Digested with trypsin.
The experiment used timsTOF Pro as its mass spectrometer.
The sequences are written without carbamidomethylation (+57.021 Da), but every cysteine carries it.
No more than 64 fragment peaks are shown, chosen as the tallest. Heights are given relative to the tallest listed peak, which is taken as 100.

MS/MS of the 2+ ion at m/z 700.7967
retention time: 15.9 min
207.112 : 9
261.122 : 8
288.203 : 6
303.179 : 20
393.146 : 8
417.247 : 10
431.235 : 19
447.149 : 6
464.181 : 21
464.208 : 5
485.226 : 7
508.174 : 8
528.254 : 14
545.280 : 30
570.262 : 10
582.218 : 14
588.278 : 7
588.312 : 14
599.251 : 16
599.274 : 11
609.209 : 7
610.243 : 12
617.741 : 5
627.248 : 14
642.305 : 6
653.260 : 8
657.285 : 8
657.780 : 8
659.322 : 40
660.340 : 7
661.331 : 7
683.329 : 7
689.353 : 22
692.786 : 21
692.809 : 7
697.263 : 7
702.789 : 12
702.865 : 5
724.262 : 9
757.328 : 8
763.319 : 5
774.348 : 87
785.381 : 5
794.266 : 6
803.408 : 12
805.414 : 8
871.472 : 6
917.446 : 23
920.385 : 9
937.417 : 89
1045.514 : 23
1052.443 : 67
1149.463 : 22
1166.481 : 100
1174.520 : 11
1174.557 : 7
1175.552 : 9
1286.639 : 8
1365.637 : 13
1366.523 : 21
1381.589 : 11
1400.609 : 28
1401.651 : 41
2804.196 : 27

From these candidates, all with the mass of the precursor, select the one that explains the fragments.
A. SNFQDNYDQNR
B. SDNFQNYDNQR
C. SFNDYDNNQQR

C, peptide SFNDYDNNQQR.

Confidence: very high
Annotated peaks: 1166.481 y9; 937.417 y7; 774.348 y6; 1052.443 y8; 659.322 y5; 545.280 y4; 1149.463 y9-NH3; 464.181 b4; 303.179 y2; 431.235 y3; 599.251 a5; 528.254 y4-NH3; 627.248 b5; 207.112 a2; 724.262 b6-H2O; 920.385 y7-NH3; 757.328 y6-NH3; 657.780 y10++ isotope; 657.285 y10++; 642.305 y5-NH3; 447.149 b4-NH3